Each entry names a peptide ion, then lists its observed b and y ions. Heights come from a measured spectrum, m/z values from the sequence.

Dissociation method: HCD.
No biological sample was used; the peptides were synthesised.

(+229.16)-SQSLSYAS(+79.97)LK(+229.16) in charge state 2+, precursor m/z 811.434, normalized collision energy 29
317.2022	34	b1
376.2757	100	y1
445.2608	29	b2
489.3598	53	y2
532.2928	32	b3
645.3769	38	b4
732.4089	41	b5
895.4723	19	b6
966.5094	19	b7

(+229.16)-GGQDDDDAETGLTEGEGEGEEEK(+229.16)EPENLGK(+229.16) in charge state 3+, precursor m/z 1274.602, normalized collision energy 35
287.1917	9	b1
344.2131	4	b2
376.2757	24	y1
433.2972	39	y2
472.2717	13	b3
546.3813	17	y3
587.2986	46	b4
660.4242	25	y4
686.9136	24	y8++
702.3256	50	b5
751.4349	18	y9++
789.4668	3	y5
815.9562	19	y10++
817.3525	51	b6
880.4775	4	y11++
886.5195	100	y6
908.9883	34	y12++
932.3795	87	b7
973.5096	5	y13++
1002.0203	36	y14++
1003.4166	21	b8
1015.5621	24	y7
1066.5416	5	y15++
1095.0524	31	y16++
1132.4592	38	b9
1159.5736	7	y17++
1210.0974	12	y18++
1233.5068	12	b10
1266.6395	7	y19++
1290.5283	18	b11
1295.1503	10	y20++
1345.6741	14	y21++
1372.8201	7	y8
1403.6124	20	b12
1404.1226	8	b23++
1410.1953	3	y22++
1445.7139	18	y23++
1468.6439	19	b24++
1501.8627	4	y9
1503.2274	7	y24++
1504.6600	8	b13
1560.7408	7	y25++
1581.6915	3	b26++
1618.2544	5	y26++
1633.7026	10	b14
1638.7130	3	b27++
1690.7241	3	b15
1695.2551	3	b28++
1819.7667	8	b16

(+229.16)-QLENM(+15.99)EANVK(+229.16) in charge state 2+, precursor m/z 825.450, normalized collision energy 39
358.2288	100	b1
376.2757	85	y1
471.3128	38	b2
475.3441	37	y2
589.3871	29	y3
600.3555	47	b3
660.4242	33	y4
714.3984	38	b4
789.4668	17	y5
990.4764	5	b6

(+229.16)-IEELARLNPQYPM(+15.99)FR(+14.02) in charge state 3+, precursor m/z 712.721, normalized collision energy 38
189.1346	63	y1
336.2030	18	y2
343.2543	27	b1
471.2845	31	b6++
472.2969	23	b2
484.7366	10	y7++
527.8265	3	b7++
580.2912	12	y4
584.8480	54	b8++
601.3395	45	b3
633.3744	7	b9++
697.4037	100	b10++
714.4235	36	b4
743.3545	9	y5
768.4112	7	y12++
778.9354	81	b11++
785.4606	19	b5
827.4617	19	b12++
832.9325	3	y13++
871.4131	3	y6
900.9794	7	b13++
968.4658	12	y7
974.5136	7	b14++
1054.6458	3	b7
1168.6887	4	b8

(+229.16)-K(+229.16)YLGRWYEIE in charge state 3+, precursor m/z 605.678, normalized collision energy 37
148.0604	100	y1
261.1445	60	y2
294.2177	57	b1++
375.7494	43	b2++
432.2914	33	b3++
460.8021	30	b4++
538.8527	43	b5++
587.4281	10	b1
631.8923	10	b6++
713.4240	17	b7++
750.4915	3	b2
777.9453	93	b8++
834.4873	3	b9++
952.4523	23	y7
1065.5364	17	y8
1228.5997	20	y9

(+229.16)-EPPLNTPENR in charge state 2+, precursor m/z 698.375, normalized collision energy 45
175.1190	36	y1
289.1619	48	y2
359.2128	100	b1
456.2656	40	b2
515.2573	43	y4
519.2723	9	y9++
616.3049	17	y5
666.4024	16	b4
730.3478	25	y6
780.4453	14	b5
843.4319	17	y7
940.4847	20	y8
1037.5375	63	y9

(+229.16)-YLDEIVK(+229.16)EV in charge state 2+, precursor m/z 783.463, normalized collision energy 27
393.2336	35	b1
506.3176	26	b2
604.3867	25	y3
621.3445	100	b3
660.4024	57	b7++
703.4551	26	y4
724.9237	94	b8++
750.3871	28	b4
816.5392	21	y5
863.4712	22	b5
945.5818	71	y6
962.5396	19	b6
1060.6088	22	y7
1173.6929	25	y8

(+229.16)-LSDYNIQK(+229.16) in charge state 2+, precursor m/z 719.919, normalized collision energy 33
343.2543	49	b1
376.2757	52	y1
430.2863	14	b2
504.3343	37	y2
545.3132	100	b3
617.4184	19	y3
708.3766	16	b4
731.4613	19	y4
822.4195	30	b5
894.5247	63	y5
935.5035	27	b6
1009.5516	11	y6
1063.5621	16	b7
1096.5836	38	y7

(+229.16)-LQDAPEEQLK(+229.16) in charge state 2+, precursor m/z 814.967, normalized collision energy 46
343.2543	39	b1
376.2757	28	y1
471.3128	23	b2
489.3598	13	y2
586.3398	100	b3
617.4184	6	y3
657.3769	16	b4
746.4610	5	y4
754.4297	3	b5
875.5035	2	y5
883.4723	5	b6
972.5563	6	y6
1012.5148	3	b7
1043.5934	3	y7
1140.5735	1	b8

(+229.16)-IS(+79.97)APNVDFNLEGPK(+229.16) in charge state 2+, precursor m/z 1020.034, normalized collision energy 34
343.2543	60	b1
376.2757	53	y1
473.3285	61	y2
510.2526	13	b2
530.3500	100	y3
581.2897	10	b3
659.3926	27	y4
729.8931	5	y11++
772.4766	14	y5
886.5195	12	y6
1006.4808	8	b7
1033.5880	30	y7
1148.6149	9	y8
1247.6833	4	y9
1458.7791	22	y11
1529.8162	8	y12

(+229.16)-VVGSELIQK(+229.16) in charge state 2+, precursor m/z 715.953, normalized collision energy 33
329.2386	100	b1
376.2757	50	y1
428.3070	51	b2
485.3285	18	b3
504.3343	65	y2
551.8371	2	y8++
572.3605	13	b4
617.4184	35	y3
701.4031	49	b5
730.5024	30	y4
814.4872	49	b6
859.5450	12	y5
927.5712	39	b7
946.5771	16	y6
1003.5985	62	y7
1055.6299	22	b8
1102.6670	80	y8